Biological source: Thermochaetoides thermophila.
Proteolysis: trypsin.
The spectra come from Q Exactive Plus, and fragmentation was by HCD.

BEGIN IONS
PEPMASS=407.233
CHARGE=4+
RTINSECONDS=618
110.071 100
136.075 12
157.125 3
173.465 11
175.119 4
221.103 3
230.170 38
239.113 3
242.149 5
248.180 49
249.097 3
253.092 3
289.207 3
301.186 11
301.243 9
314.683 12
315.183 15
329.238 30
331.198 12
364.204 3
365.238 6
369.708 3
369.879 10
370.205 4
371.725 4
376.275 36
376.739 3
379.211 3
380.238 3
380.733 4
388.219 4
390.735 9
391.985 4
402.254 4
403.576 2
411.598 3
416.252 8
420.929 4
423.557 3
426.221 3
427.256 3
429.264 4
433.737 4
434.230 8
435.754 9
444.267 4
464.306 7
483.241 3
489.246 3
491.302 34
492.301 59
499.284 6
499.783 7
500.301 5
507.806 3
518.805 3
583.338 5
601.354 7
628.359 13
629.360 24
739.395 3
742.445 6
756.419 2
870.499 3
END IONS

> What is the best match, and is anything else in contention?
[TMT6plex]-VYHLQQHDK[TMT6plex]
Reliability: very strong, 99%

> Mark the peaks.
{"y1": 376.275, "y2": 491.302, "y3": 628.359, "y3²⁺": 314.683, "y4": 756.419, "y6²⁺": 499.284, "b1": 329.238, "b2": 492.301, "b3": 629.360, "b3²⁺": 315.183, "b4": 742.445, "b4²⁺": 371.725, "b5": 870.499, "b5²⁺": 435.754, "b6²⁺": 499.783, "b7³⁺": 379.211, "y4-NH3": 739.395, "y4-H2O²⁺": 369.708, "y5-H2O²⁺": 433.737, "y5-NH3²⁺": 434.230, "a1": 301.243, "a2": 464.306, "LQ internal": 242.149, "HD internal": 253.092, "LQQ internal": 370.205, "immonium H": 110.071, "immonium Y": 136.075, "intact tag": 230.170}

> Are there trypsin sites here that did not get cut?
Zero missed sites.